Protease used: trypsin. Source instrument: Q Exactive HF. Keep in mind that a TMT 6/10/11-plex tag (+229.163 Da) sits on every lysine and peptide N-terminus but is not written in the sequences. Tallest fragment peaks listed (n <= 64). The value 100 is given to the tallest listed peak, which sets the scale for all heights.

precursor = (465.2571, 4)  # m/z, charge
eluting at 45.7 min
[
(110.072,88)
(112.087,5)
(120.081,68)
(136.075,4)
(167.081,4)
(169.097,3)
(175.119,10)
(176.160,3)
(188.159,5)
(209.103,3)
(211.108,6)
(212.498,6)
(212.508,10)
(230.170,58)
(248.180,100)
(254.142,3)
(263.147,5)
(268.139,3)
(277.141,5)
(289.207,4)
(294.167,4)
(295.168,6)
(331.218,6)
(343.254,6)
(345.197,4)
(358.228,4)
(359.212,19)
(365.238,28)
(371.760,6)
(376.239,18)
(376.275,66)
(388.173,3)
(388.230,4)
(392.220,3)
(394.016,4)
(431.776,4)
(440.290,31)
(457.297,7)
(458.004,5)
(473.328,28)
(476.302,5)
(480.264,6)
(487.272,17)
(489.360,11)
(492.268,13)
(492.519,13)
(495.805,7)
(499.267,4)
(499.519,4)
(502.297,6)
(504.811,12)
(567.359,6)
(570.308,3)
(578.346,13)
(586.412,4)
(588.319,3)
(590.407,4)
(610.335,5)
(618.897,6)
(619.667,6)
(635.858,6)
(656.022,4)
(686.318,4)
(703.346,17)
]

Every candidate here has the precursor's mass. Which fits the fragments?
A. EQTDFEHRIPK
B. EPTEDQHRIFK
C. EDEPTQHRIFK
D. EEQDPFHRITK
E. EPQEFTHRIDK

Answer A: EQTDFEHRIPK. In terms of matched b and y ions, the counts are 12 for A, 2 for B, 2 for C, 3 for D and 2 for E.

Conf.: 0.99
Fragment annotation: [(110.07, "imm(H)"), (112.09, "imm(R-NH3)"), (120.08, "imm(F)"), (230.17, "tag ion"), (294.17, "int(HR)"), (331.22, "a1+"), (359.21, "b1+"), (371.76, "y4++"), (376.28, "y1+"), (431.78, "y5-NH3++"), (440.29, "y5++"), (473.33, "y2+"), (487.27, "b2+"), (495.81, "y6-H2O++"), (504.81, "y6++"), (570.31, "b3-H2O+"), (578.35, "y7++"), (586.41, "y3+"), (588.32, "b3+"), (635.86, "y8++"), (686.32, "b4-NH3+"), (703.35, "b4+")]